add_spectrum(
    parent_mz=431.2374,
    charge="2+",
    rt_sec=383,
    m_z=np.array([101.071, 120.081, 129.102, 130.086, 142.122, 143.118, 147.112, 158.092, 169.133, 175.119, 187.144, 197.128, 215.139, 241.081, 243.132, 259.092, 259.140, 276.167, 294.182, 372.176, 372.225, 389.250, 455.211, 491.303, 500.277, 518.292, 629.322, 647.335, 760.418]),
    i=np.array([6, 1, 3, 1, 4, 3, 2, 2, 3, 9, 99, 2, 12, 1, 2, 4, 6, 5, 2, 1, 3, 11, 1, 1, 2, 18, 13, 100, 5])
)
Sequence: TIEELTR
How sure: 99%
Mass error: -0.1 ppm; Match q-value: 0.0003; Residues the ladder does not order: none
Explained peaks: y1+ at 175.119; y2+ at 276.167; y3+ at 389.250; y4+ at 518.292; y5+ at 647.335; y6+ at 760.418; b2+ at 215.139; y1-NH3+ at 158.092; y2-NH3+ at 259.140; y3-NH3+ at 372.225; y4-H2O+ at 500.277; y5-H2O+ at 629.322; b2-H2O+ at 197.128; b4-H2O+ at 455.211; a2+ at 187.144; internal-EE-H2O at 241.081; internal-IE at 243.132; internal-EE at 259.092; internal-IEE at 372.176

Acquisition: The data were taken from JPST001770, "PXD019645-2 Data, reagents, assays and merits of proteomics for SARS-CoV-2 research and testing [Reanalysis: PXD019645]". Digest: trypsin. The peptides were measured on Orbitrap Fusion Lumos.